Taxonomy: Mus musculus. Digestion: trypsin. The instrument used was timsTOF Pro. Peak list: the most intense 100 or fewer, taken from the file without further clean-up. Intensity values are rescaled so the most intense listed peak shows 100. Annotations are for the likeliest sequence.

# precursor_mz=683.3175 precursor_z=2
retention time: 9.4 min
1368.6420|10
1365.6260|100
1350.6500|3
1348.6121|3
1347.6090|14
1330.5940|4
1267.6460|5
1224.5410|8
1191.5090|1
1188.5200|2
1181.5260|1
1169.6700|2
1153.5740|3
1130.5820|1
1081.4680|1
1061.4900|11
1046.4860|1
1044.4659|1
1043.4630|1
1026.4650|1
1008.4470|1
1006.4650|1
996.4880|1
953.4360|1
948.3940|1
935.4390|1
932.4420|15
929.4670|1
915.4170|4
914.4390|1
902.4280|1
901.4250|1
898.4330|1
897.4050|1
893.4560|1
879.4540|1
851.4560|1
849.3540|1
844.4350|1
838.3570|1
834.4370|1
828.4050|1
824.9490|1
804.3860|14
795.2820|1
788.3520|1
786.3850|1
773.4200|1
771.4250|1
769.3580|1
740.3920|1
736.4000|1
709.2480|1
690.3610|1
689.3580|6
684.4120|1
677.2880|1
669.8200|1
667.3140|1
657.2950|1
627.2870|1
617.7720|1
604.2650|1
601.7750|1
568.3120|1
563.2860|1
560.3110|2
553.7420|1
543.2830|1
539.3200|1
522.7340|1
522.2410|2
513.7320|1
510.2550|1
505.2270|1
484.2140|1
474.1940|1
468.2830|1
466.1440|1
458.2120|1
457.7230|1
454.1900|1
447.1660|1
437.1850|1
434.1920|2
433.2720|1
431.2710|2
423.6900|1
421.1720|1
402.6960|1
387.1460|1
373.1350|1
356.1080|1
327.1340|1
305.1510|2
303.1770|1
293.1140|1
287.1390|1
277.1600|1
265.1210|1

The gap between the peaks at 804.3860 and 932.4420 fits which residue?
A residue mass of 128.0586, that of glutamine (Q), matches the observed gap of 128.0560.

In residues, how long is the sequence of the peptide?
10 residues.

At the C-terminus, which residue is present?
The residue is arginine (R).

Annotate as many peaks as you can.
277.1600 [a2] | 287.1390 [b2-H2O] | 303.1770 [y2] | 305.1510 [b2] | 373.1350 [internal-EQD] | 402.6960 [y6^2] | 421.1720 [internal-YEQ] | 431.2710 [y3] | 434.1920 [b3] | 457.7230 [y7-H2O^2] | 458.2120 [y7-NH3^2] | 522.2410 [y8-H2O^2] | 522.7340 [y8-NH3^2] | 543.2830 [y4-NH3] | 560.3110 [y4] | 604.2650 [y9-NH3^2] | 677.2880 [b5] | 689.3580 [y5] | 690.3610 [y5 iso1] | 786.3850 [y6-H2O] | 804.3860 [y6] | 914.4390 [y7-H2O] | 915.4170 [y7-NH3] | 932.4420 [y7] | 1043.4630 [y8-H2O] | 1044.4659 [y8-H2O iso1] | 1061.4900 [y8] | 1191.5090 [b9] | 1224.5410 [y9] | 1365.6260 [p]

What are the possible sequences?
[+27.9949]-IYEQDEEKQR
Assignment confidence: 0.85

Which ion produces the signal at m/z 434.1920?
Ion: b3. m/z: 434.1920. Corresponds to the first 3 residues (IYE), charge 1+.

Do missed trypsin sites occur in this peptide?
Yes, 1: after K8.

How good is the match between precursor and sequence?
Taking 683.3177 as the calculated m/z, the error equals -0.3 ppm.

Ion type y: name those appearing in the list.
y2, y3, y4, y5, y6, y7, y8 and y9.